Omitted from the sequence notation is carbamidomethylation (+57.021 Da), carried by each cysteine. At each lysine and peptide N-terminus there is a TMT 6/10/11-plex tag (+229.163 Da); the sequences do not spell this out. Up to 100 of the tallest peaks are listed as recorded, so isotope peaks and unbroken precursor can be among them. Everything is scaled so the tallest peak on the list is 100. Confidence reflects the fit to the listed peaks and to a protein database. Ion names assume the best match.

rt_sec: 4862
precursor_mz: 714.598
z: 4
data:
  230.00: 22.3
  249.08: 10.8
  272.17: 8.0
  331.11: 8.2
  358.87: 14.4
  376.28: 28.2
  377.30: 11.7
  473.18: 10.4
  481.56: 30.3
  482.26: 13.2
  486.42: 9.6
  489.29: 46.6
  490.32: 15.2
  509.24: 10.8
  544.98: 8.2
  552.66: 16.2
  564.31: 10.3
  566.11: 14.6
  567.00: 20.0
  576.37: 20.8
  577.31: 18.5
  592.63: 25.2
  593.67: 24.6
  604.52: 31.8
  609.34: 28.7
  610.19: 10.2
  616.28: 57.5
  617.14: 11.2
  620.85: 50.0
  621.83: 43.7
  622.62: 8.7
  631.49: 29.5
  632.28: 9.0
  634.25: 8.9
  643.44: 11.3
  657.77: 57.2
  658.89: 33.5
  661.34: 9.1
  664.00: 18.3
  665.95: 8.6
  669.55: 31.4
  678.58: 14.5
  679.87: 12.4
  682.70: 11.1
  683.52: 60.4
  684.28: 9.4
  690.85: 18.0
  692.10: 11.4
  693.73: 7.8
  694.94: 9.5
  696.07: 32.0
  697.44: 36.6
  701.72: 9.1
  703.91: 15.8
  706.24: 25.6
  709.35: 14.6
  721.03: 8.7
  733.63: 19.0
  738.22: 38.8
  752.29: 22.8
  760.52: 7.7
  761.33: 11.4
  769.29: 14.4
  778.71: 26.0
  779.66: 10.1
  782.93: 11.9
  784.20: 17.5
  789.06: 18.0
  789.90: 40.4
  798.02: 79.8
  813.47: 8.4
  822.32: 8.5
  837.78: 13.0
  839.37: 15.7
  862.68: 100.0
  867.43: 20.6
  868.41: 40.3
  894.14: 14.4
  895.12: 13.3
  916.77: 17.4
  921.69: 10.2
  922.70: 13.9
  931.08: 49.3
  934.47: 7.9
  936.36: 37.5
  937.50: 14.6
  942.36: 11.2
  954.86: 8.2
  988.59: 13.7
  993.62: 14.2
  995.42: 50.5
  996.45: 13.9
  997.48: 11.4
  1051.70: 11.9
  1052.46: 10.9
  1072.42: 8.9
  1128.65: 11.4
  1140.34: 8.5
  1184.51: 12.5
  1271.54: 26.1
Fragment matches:
m/z 376.28: y1
m/z 489.29: y2
m/z 490.32: y2+i
m/z 576.37: y3
m/z 604.52: y8^2
m/z 609.34: b3
m/z 610.19: b3+i
m/z 631.49: b8^2
m/z 696.07: b9^2
m/z 733.63: y10^2
m/z 738.22: b4
m/z 760.52: b10^2
m/z 789.90: b17^3
m/z 798.02: y11^2
m/z 839.37: a5
m/z 862.68: y12^2
m/z 867.43: b5
m/z 931.08: y13^2
m/z 995.42: b6
m/z 996.45: b6+i
m/z 1051.70: y7
m/z 1184.51: b17^2
Potential peptides:
- YSEEEQHEEEERPTNYSIK (0.99)
Modified residues: only the fixed ones | Bonds covered: 13 of 18 | Neutral mass: 2854.363 Da

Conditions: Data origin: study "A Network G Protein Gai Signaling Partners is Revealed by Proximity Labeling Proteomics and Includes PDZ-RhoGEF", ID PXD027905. This one is from Homo sapiens. Reduction with DTT, chloroacetamide alkylation, trypsin digestion, C18 desalting, TMT10plex labeling, pooled, high-pH reversed-phase fractionation into 8 fractions; nano-LC C18 50 cm, Orbitrap Fusion, multinotch SPS-MS3 quantitation. Peptides were produced with trypsin as the protease. The instrument was Orbitrap Fusion, and the fragmentation method was CID. Low-resolution MS/MS; allow 0.5 m/z on fragment masses.